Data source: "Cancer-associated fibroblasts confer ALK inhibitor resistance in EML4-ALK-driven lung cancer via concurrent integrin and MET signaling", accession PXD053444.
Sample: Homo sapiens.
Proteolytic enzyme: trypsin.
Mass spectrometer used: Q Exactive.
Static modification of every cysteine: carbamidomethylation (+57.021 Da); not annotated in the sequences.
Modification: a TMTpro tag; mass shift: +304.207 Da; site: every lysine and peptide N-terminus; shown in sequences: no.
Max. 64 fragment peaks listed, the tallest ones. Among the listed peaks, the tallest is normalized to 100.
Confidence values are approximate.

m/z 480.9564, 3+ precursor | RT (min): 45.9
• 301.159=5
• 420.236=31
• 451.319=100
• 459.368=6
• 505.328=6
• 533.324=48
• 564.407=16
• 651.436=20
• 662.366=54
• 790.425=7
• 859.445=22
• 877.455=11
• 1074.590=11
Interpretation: DIEQSIK
Certainty: confident
Modifications: only the fixed ones | Calculated mass: 1439.8481 Da | Precursor mass error: -0.5 ppm | Intensity explained: 94% | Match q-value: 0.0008 | Source protein: Annexin A4 (ANXA4, P09525) | Species: Homo sapiens | Neutral mass: 1439.847 Da
Assignments:
451.32,y1
564.41,y2
651.44,y3
420.24,b1
533.32,b2
662.37,b3
790.43,b4
877.46,b5
859.45,b5-18
505.33,a2